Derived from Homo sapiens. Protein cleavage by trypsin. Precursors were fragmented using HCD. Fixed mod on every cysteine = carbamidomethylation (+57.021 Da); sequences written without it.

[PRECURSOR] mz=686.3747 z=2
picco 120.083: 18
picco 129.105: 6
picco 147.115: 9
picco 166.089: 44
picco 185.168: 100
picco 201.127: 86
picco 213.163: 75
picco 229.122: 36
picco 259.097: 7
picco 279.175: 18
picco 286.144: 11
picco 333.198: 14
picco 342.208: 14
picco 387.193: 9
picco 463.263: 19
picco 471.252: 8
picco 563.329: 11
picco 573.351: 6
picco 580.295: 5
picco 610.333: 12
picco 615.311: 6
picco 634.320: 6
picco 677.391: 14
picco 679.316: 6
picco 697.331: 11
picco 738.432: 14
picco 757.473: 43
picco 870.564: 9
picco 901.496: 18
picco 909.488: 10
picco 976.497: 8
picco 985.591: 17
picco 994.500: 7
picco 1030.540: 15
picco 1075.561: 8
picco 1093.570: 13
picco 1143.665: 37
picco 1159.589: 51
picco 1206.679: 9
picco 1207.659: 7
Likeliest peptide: DIGTN[Deamidated]LPTLLWK
Posterior probability: 0.99
Alternatives: none
Mods: deamidation on N5
Molecular formula: C64H102N14O19
Error: -7.1 ppm
Species: Homo sapiens
Order taken from the database: D1-I2, P7-L10
Assignments: 129.11 is y1-H2O, 147.12 is y1, 201.13 is a2, 229.12 is b2, 286.14 is b3, 333.20 is y2, 387.19 is b4, 563.33 is y10-H2O++, 615.31 is b6, 677.39 is parent-H2O++, 757.47 is y6, 870.56 is y7, 985.59 is y8, 1143.67 is y10, 1207.66 is b11-H2O